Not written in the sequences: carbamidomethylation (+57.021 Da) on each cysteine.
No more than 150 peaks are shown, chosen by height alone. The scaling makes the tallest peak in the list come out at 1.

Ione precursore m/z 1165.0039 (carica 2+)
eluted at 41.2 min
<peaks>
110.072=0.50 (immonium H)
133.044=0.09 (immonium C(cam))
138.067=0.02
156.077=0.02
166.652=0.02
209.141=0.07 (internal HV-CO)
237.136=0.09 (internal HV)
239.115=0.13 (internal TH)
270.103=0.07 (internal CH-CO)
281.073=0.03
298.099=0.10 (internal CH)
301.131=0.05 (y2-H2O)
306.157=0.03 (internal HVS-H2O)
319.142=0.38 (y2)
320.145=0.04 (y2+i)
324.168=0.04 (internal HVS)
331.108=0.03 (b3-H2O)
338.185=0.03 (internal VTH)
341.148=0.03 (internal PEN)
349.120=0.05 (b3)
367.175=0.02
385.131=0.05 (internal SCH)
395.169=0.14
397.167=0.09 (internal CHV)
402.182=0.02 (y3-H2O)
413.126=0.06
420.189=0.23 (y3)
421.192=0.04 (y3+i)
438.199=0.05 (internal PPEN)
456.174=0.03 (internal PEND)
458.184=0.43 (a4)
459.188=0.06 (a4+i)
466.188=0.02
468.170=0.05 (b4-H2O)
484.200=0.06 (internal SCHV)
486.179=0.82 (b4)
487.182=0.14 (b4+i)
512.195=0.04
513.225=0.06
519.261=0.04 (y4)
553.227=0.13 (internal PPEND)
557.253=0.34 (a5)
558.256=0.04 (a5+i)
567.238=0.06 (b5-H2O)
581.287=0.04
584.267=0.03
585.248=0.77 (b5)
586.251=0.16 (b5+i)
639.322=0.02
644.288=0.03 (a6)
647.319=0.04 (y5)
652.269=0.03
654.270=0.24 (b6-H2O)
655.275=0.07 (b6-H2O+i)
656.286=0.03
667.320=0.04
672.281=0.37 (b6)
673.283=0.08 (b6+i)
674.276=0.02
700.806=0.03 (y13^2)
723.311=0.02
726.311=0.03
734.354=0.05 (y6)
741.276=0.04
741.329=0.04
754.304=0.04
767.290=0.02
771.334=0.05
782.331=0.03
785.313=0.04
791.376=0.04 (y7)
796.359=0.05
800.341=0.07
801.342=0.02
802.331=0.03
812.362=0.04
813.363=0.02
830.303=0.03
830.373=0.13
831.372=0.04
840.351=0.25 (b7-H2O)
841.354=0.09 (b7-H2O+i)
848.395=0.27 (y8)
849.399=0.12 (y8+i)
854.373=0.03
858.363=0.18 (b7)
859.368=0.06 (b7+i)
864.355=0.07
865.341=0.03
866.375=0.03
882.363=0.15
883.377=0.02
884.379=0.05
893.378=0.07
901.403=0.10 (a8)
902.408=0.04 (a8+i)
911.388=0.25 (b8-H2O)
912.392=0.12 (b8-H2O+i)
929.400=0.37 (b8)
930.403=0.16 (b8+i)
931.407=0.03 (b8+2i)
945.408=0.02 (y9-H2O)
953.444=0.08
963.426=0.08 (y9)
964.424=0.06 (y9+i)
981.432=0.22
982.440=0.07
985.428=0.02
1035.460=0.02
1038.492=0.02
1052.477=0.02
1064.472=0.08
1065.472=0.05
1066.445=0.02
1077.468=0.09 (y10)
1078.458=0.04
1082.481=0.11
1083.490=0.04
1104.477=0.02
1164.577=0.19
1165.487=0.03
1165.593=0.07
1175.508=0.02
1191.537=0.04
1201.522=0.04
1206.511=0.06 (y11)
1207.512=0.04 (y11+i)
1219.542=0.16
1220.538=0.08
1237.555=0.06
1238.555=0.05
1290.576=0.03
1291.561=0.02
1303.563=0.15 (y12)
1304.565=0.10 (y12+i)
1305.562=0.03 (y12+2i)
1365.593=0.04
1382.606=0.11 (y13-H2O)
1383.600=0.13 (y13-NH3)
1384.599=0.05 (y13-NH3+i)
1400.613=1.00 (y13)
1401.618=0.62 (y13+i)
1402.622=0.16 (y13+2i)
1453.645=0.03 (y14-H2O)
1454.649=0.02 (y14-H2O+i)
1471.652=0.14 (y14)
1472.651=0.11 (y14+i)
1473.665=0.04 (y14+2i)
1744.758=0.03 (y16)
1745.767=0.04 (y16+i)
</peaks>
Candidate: TSCHVSWAPPENDGGSQVTHY
Reliability: very strong, 99%
Mods: only the fixed ones | Elemental formula: C99H141N29O35S | Calculated mass: 2327.9866 Da | Error: +2.9 ppm | Protein: Titin (TTN, Q8WZ42) | Neutral mass: 2327.993 Da | Residues the ladder does not order: T1-C3, H20-Y21

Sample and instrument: Derived from Homo sapiens. Sample details: clinical group: histologically normal; time: adult; material: heart; extract: basic reversed-phase peptide fractionation; method: basic reversed-phase fractionation, LTQ Orbitrap Velos; fraction: 20. These are HCD spectra.